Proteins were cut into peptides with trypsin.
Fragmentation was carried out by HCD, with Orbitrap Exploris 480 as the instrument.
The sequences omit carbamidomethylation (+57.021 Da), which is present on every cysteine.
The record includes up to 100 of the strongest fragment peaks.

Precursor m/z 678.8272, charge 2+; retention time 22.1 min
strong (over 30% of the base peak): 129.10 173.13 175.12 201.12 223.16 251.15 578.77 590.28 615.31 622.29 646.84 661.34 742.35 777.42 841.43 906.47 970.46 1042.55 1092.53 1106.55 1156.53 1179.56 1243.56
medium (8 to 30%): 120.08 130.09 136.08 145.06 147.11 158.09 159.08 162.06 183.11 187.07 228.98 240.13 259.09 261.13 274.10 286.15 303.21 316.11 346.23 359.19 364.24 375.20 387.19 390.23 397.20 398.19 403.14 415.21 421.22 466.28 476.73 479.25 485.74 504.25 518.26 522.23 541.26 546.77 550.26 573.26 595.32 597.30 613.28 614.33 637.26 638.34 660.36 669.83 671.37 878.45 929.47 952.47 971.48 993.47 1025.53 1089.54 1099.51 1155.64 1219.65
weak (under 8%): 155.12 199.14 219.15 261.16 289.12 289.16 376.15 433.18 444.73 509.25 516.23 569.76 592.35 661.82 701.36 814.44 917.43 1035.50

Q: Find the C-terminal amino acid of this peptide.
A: It is arginine (R).

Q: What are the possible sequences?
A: {"LSGEEVM(ox)EYKR": "99%"}

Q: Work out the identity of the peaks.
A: immonium Y (136.08) | internal SG (145.06) | y1-NH3 (158.09) | internal GE-CO (159.08) | a2 (173.13) | y1 (175.12) | b2-H2O (183.11) | internal GE (187.07) | b2 (201.12) | b3-H2O (240.13) | internal EE (259.09) | internal SGE (274.10) | y2 (303.21) | internal GEE (316.11) | a4 (359.19) | internal EVM(ox) (376.15) | b4 (387.19) | y6^2 (421.22) | y3 (466.28) | y7-H2O^2 (476.73) | y7^2 (485.74) | b5 (516.23) | y8-H2O^2 (541.26) | y9-CH4SO^2 (546.77) | y8^2 (550.26) | y9-H2O^2 (569.76) | y9^2 (578.77) | y10-CH4SO^2 (590.28) | y4 (595.32) | y10-H2O^2 (613.28) | y10^2 (622.29) | y5 (742.35) | y6-CH4SO (777.42) | y6 (841.43) | y7-CH4SO (906.47) | y7 (970.46) | y9-CH4SO (1092.53) | y8 (1099.51) | y9 (1156.53) | y10-CH4SO (1179.56) | y10 (1243.56)

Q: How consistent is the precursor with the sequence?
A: The calculated value is m/z 678.8268, and the resulting error is +0.5 ppm.

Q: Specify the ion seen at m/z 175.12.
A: m/z 175.12 is y1: the last residue (R), charge 1+.

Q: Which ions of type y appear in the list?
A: y1, y2, y3, y4, y5, y6, y7, y8, y9 and y10.

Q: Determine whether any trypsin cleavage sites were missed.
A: 1, on the C-terminal side of K10.